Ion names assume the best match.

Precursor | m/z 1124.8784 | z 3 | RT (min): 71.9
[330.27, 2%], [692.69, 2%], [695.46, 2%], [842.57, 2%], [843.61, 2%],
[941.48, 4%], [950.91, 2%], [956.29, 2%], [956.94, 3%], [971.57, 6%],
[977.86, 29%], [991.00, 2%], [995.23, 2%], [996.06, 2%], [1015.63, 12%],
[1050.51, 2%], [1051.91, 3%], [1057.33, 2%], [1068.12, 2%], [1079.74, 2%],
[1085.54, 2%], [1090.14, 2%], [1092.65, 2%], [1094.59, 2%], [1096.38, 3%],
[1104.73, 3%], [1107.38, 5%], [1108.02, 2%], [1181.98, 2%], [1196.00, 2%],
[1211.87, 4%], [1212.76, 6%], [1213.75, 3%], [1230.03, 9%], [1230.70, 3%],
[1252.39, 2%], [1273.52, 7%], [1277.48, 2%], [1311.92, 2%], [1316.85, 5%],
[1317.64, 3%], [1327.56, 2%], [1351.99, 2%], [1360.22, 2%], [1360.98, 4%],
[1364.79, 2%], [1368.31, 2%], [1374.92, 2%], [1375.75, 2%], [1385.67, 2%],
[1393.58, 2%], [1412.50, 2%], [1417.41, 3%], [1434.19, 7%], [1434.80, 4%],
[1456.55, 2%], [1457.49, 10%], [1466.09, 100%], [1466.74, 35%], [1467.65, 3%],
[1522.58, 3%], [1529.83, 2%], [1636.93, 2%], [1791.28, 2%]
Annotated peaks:
842.57,y8
1107.38,y20^2+
1230.03,y22^2+ +PF
1316.85,y24^2+ +SS
1417.41,y26^2+ +NS
1466.09,y27^2+ +P
977.86,y27^3+
1522.58,y28^2+ +L
1230.70,b12
1393.58,b13 +Y
1457.49,y27-NH3^2+
Proposed sequence: ESLLPNSSSPFAYVEDYM[Oxidation]GTNLVFGSPVHAK
Confidence: 0.90
Elemental formula: C152H226N36O49S
Calculated monoisotopic mass: 3371.6020 Da
Share of listed intensity explained: 49%
Cleavages seen: 9 of 30
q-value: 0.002
Source protein: Uncharacterized protein (Tb07.13M20.300, Q57YB5)
Protein's organism: Trypanosoma brucei
Stretches of unproven order: E1-L3, N6-S7, P10-F11, V14-V23, F24-K31

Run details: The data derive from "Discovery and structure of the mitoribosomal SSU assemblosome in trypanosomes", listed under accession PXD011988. This one is from Trypanosoma brucei brucei TREU927. Experimental condition: strain: TREU927; material: affinity-purified mitoribosomal small subunit assembly intermediate. Proteins were proteolysed with trypsin. Mass spectrometer used: LTQ Orbitrap Elite. Fragment m/z values are accurate only to about 0.5.